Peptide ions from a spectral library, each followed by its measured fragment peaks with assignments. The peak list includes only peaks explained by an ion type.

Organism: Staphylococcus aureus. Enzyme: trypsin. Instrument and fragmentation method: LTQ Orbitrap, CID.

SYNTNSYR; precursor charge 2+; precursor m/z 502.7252
mz:223.108 int:638 a(2)
mz:251.103 int:272 b(2)
mz:338.182 int:33 y(2)
mz:425.214 int:60 y(3)
mz:493.720 int:705 precursor-H2O++
mz:539.258 int:139 y(4)
mz:580.236 int:49 b(5)
mz:640.306 int:194 y(5)
mz:737.327 int:48 y(6)-NH3
mz:754.348 int:999 y(6)
ID confidence: 99%

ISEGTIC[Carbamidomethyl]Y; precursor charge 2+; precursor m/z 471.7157
mz:136.076 int:16 immonium Y
mz:182.081 int:348 y(1)
mz:201.124 int:13 b(2)
mz:274.104 int:19 int. SEG
mz:312.156 int:63 b(3)-H2O
mz:324.102 int:27 y(2)-H2O
mz:330.167 int:57 b(3)
mz:342.112 int:854 y(2)
mz:387.188 int:41 b(4)
mz:455.196 int:949 y(3)
mz:460.242 int:21 a(5)
mz:462.711 int:959 precursor-H2O++
mz:488.236 int:533 b(5)
mz:556.244 int:37 y(4)
mz:573.326 int:11 a(6)
mz:583.309 int:229 b(6)-H2O
mz:601.320 int:686 b(6)
mz:613.265 int:136 y(5)
mz:742.307 int:16 y(6)
mz:743.339 int:178 b(7)-H2O
mz:761.350 int:999 b(7)
ID confidence: 99%